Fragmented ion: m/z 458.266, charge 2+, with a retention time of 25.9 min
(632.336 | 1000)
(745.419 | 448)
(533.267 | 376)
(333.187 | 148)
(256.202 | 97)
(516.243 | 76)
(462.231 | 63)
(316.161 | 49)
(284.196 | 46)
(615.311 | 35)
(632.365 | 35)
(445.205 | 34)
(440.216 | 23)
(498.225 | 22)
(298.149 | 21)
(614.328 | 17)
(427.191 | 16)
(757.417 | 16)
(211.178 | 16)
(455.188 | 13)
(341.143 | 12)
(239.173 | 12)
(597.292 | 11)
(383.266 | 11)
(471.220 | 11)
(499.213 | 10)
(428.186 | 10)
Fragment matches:
y3: 333.187
y4: 462.231
y5: 533.267
y6: 632.336
y7: 745.419
b2: 284.196
b3: 383.266
y3-NH3: 316.161
y4-NH3: 445.205
y5-NH3: 516.243
y6-H2O: 614.328
y6-NH3: 615.311
a2: 256.202
First choice: (+57.02)-ILVAEGTR (0.85); or other (0.15)
Formula: C39H70N12O13 | Explained intensity: 91% | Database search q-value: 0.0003 | Precursor neutral mass: 914.517 Da

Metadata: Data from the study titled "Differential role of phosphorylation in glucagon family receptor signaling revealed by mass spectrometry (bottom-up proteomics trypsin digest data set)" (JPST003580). Species sampled: Homo sapiens. The sample: strain: FreeStyle 293-F; material: cells; treatment: vehicle (DMSO); time: 10 min. Enzyme used for proteolysis: trypsin.